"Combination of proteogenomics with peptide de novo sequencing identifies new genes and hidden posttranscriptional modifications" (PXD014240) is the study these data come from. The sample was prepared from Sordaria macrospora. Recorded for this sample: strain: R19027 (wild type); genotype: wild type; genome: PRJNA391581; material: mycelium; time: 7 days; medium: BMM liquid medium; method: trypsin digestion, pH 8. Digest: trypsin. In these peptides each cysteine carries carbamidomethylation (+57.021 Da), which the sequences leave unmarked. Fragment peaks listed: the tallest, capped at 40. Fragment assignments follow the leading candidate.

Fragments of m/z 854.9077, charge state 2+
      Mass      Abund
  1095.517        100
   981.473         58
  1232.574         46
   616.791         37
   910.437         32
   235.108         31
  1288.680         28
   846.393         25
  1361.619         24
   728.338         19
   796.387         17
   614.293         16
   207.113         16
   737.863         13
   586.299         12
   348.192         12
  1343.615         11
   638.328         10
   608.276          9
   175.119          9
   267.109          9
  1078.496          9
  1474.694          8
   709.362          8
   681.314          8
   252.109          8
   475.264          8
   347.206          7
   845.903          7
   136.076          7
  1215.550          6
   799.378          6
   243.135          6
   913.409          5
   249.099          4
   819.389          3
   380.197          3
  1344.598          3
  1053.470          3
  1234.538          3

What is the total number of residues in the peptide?
The peptide has 15 residues.

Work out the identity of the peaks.
y1 (175.12); y3 (347.21); y4 (475.26); y5 (638.33); y6 (709.36); y7 (796.39); y8 (910.44); y9 (981.47); y10 (1095.52); y11 (1232.57); y11^2 (616.79); y12 (1361.62); y12^2 (681.31); y13 (1474.69); y13^2 (737.86); y14^2 (819.39); b2 (235.11); b3 (348.19); b5 (614.29); b6 (728.34); b7 (799.38); b8 (913.41); b11 (1234.54); y10-NH3 (1078.50); y11-NH3 (1215.55); y11-NH3^2 (608.28); y12-H2O (1343.62); b10-H2O (1053.47); b12-H2O (1344.60); a2 (207.11); a5 (586.30); precursor-H2O^2 (845.90); precursor-NH3^2 (846.39); internal LE (243.14); internal EH-H2O (249.10); internal HN (252.11); internal EH (267.11); Imm-Y (136.08)

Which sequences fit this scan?
1) AYLEHNANSAYQTAR, probability 0.99

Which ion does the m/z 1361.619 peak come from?
At m/z 1361.619: y12, corresponding to the last 12 residues (EHNANSAYQTAR), charge 1+.